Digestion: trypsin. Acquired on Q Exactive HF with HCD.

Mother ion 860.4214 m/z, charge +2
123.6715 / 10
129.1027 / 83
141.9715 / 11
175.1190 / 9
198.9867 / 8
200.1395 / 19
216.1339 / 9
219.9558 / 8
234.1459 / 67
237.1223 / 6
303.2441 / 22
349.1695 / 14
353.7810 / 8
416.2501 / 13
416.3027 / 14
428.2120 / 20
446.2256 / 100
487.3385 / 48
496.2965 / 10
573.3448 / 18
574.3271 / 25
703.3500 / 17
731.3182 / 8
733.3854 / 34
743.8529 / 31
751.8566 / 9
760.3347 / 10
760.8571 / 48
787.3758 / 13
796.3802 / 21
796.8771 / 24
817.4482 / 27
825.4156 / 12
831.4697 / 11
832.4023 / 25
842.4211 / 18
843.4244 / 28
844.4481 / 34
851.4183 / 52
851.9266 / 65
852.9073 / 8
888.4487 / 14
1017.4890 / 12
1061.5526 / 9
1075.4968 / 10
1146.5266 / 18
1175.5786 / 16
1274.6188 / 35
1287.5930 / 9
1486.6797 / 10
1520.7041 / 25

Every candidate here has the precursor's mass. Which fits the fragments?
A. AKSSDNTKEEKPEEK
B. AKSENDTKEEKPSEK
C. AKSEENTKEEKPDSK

AKSEENTKEEKPDSK, choice C.

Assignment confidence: confident, 98%
Fragment matches: 446.2256 y4; 129.1027 y1-H2O; 234.1459 y2; 851.9266 prec-NH3++; 851.4183 prec-H2O++; 760.8571 y13++; 1274.6188 b11; 743.8529 b13++; 1520.7041 y13; 574.3271 y5; 832.4023 y7; 428.2120 y4-H2O; 200.1395 b2; 1146.5266 b10; 703.3500 y6; 1175.5786 y10; 349.1695 y3; 888.4487 b8; 787.3758 b14++; 1017.4890 b9; 760.3347 b7; 1486.6797 b13; 1061.5526 y9; 751.8566 y13-H2O++; 216.1339 y2-H2O; 1287.5930 y11-NH3